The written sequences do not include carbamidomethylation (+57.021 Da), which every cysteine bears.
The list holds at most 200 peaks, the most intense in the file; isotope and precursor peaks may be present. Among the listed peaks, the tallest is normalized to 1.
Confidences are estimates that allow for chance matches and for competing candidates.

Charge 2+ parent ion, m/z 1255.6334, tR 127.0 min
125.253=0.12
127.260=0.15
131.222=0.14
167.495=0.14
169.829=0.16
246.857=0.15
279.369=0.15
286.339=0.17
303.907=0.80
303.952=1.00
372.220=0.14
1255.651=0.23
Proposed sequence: GHHTDVANIFPATFVTAEMVPQK [0.60]
Observed mass: 2509.252 Da
Marked peaks: 372.220 = y3

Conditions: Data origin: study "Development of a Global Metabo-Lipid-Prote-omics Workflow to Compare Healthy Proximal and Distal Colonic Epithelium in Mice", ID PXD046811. In terms of species, the sample is from Mus musculus. Experimental condition: genotype: wild type; health: healthy. The sample was digested using trypsin. Fragmentation by HCD; spectra measured on Q Exactive HF-X.